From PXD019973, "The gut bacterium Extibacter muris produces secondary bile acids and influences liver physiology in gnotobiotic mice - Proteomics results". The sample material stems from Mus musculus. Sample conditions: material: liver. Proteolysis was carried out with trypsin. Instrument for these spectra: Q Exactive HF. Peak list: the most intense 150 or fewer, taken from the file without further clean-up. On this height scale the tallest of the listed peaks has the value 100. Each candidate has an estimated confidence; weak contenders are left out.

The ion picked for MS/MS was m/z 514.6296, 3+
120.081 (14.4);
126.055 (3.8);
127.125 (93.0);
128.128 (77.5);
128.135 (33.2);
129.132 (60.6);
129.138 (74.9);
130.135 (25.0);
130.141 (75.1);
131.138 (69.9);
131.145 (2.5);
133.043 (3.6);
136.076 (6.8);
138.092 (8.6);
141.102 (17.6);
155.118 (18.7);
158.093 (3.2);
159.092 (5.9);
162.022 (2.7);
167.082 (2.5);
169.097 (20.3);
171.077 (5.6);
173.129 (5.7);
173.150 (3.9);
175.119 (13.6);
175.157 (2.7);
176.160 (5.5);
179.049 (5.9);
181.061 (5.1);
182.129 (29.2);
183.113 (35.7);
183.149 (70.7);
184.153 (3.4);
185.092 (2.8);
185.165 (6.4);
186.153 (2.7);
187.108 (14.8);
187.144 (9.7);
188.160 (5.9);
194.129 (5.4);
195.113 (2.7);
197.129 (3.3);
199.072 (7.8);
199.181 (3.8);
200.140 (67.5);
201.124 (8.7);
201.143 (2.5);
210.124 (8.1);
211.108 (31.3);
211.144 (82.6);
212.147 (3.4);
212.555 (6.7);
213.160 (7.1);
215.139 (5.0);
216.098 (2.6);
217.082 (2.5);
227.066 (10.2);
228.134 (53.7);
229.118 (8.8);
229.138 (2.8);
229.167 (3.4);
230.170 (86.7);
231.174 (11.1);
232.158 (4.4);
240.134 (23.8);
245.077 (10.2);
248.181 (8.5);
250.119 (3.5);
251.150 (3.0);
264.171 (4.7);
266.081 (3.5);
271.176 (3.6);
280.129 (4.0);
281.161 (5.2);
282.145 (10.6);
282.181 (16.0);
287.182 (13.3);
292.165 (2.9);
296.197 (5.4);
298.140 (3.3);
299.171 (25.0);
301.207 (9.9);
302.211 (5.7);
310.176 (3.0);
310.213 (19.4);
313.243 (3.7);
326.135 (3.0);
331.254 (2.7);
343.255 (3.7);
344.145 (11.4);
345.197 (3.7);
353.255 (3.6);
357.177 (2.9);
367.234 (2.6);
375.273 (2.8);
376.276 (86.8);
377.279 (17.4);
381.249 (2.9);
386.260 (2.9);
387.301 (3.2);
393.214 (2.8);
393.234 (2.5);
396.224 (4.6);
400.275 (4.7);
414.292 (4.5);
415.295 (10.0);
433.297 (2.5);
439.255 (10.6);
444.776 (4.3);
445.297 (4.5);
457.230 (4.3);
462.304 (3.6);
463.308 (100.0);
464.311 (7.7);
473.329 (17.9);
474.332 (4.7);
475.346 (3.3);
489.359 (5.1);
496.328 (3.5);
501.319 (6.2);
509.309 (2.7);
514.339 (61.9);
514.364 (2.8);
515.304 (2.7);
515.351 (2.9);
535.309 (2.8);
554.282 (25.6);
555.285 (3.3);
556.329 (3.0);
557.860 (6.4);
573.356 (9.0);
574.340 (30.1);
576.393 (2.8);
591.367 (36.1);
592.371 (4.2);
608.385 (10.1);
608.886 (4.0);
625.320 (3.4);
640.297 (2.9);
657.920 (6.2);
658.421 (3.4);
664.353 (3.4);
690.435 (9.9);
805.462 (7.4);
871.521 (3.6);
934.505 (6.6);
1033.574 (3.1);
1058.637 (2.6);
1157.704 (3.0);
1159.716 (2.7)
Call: NLAPLVEDVQSK(+229.16) (confidence 99%)
PTMs: a TMT 6/10/11-plex tag on K12
Formula: C65[13C]4H117N16[15N]O22
Calculated mass: 1540.8664 Da
Mass error: +0.4 ppm
Matched intensity: 60%
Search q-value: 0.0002
Protein match: Apolipoprotein A-IV (Apoa4, P06728)
Residues: 266-277
Taxon: Mus musculus
Order taken from the database: N1-L2
Assigned peaks: 127.125 tag reporter; 128.128 tag reporter; 128.135 tag reporter; 129.132 tag reporter; 129.138 tag reporter; 130.135 tag reporter; 130.141 tag reporter; 131.138 tag reporter; 131.145 tag reporter; 200.140 a2; 201.143 a2 isotope; 210.124 b2-H2O; 211.108 b2-NH3; 228.134 b2; 229.138 b2 isotope; 230.170 tag ion; 231.174 tag ion isotope; 232.158 y2++; 271.176 a3; 281.161 b3-H2O; 282.145 b3-NH3; 282.181 int LAP; 287.182 y3-H2O++; 299.171 b3; 310.213 int PLV; 326.135 int VED-H2O; 344.145 int VED; 376.276 y1; 377.279 y1 isotope; 381.249 int APLV; 396.224 b4; 439.255 int PLVE; 445.297 y2-H2O; 457.230 int LVED; 463.308 y2; 464.311 y2 isotope; 509.309 b5; 554.282 int PLVED; 555.285 int PLVED isotope; 573.356 y3-H2O; 574.340 y3-NH3; 591.367 y3; 592.371 y3 isotope; 690.435 y4; 805.462 y5; 934.505 y6; 1033.574 y7